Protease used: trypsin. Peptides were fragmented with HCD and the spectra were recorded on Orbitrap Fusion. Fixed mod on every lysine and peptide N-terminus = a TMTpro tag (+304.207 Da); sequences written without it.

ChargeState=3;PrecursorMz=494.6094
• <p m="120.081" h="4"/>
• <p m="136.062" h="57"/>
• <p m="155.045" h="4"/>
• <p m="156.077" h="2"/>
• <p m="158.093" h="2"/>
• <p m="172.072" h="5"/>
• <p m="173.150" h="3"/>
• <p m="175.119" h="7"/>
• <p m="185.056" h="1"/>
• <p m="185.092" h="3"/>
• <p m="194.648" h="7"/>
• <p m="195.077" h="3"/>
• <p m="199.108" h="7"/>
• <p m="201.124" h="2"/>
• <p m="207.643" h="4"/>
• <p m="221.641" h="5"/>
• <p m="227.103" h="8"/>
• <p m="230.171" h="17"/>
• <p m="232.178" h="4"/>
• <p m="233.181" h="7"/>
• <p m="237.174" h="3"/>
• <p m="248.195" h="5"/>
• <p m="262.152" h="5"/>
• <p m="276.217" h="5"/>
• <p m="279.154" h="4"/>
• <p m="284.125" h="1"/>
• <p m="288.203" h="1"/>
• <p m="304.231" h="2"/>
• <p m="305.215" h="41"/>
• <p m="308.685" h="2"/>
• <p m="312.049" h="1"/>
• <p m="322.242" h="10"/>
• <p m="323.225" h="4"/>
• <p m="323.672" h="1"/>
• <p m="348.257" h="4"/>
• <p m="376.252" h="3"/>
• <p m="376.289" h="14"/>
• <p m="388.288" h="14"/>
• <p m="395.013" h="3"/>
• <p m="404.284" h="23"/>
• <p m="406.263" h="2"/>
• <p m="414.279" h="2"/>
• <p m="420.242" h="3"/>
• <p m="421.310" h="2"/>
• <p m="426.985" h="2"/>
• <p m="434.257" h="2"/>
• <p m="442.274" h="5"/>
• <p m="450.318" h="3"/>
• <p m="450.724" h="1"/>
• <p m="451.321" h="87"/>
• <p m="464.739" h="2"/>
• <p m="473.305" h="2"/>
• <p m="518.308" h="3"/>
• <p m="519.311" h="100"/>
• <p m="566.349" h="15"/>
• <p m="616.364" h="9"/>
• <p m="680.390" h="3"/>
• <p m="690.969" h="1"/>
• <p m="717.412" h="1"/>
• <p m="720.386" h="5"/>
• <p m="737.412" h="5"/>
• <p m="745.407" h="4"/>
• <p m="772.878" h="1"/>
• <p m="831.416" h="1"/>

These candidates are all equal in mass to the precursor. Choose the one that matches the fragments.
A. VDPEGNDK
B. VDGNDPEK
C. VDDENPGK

VDPEGNDK, choice A. b and y ions matched in the spectrum: 8 for A, 3 for B and 3 for C.

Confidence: 99%
Marked peaks:
- 451.32: y1
- 566.35: y2
- 680.39: y3
- 737.41: y4
- 404.28: b1
- 519.31: b2
- 616.36: b3
- 745.41: b4
- 720.39: y4-NH3
- 376.29: a1
- 717.41: a4
- 172.07: internal GN
- 199.11: internal PE-CO
- 227.10: internal PE
- 284.13: internal PEG
- 305.22: tag ion